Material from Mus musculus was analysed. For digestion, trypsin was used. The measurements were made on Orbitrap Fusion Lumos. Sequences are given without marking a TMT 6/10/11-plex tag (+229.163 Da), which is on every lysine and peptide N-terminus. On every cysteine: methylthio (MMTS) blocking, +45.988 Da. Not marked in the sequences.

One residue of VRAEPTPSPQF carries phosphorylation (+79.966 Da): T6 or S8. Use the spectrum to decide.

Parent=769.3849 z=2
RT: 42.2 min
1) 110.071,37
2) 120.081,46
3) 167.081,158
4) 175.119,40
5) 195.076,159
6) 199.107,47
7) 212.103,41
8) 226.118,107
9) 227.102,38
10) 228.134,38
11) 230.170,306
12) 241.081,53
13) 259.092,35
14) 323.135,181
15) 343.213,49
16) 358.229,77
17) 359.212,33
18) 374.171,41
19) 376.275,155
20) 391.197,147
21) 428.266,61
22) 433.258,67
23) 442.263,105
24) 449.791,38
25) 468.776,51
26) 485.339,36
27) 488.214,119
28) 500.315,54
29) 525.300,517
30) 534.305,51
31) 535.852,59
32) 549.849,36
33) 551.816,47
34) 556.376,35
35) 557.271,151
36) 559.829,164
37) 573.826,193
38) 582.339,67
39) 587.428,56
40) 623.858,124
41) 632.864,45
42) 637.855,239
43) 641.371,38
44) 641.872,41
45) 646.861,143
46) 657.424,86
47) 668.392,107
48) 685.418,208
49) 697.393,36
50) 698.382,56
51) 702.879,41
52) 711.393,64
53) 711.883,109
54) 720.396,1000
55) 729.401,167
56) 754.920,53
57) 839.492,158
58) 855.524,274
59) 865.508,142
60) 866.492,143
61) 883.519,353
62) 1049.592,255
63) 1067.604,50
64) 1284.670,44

Supporting ion data: b6^2 at 442.263 and b6 at 883.519. Fit: S8, not T6. The modification sits at S8, so the peptide is VRAEPTPS(ph)PQF.

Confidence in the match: confident
Assigned peaks: 120.08 [imm(F)], 199.11 [internal-PT], 226.12 [internal-PQ], 227.10 [internal-EP], 230.17 [whole tag], 374.17 [y3-NH3], 391.20 [y3], 433.26 [b6-H2O^2], 442.26 [b6^2], 485.34 [b2], 525.30 [b8-H3PO4^2], 556.38 [b3], 557.27 [y5-H3PO4], 573.83 [b9-H3PO4^2], 637.86 [b10-H3PO4^2], 657.42 [a4], 668.39 [b4-NH3], 685.42 [b4], 720.40 [precursor-H3PO4^2], 855.52 [a6], 865.51 [b6-H2O], 866.49 [b6-NH3], 883.52 [b6], 1049.59 [b8-H3PO4]